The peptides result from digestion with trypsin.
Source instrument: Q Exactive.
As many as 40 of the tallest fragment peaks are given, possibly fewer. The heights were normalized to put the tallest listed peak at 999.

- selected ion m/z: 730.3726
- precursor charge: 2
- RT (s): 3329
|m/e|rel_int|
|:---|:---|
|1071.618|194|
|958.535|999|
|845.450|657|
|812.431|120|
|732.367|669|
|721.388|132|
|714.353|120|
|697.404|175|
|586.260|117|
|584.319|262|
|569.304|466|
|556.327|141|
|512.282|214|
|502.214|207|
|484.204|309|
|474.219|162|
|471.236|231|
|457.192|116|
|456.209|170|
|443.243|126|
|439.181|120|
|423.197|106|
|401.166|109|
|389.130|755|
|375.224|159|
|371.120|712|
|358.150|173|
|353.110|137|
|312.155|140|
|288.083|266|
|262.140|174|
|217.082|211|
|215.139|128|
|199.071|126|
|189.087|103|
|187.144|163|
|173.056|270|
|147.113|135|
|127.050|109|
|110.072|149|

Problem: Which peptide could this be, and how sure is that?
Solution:
1) GDDTILLYGHLDK [99%]

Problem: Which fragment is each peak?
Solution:
| m/z | ion |
|---|---|
| 110.072 | imm(H) |
| 147.113 | y1 |
| 173.056 | b2 |
| 187.144 | int TI-28 |
| 189.087 | int DT-28 |
| 199.071 | int DT-18 |
| 215.139 | int TI |
| 217.082 | int DT |
| 262.140 | y2 |
| 288.083 | b3 |
| 358.150 | int YGH |
| 371.120 | b4-18 |
| 375.224 | y3 |
| 389.130 | b4 |
| 423.197 | int GHLD |
| 471.236 | int LYGH |
| 474.219 | a5 |
| 484.204 | b5-18 |
| 502.214 | b5 |
| 512.282 | y4 |
| 569.304 | y5 |
| 714.353 | y6-18 |
| 732.367 | y6 |
| 845.450 | y7 |
| 958.535 | y8 |
| 1071.618 | y9 |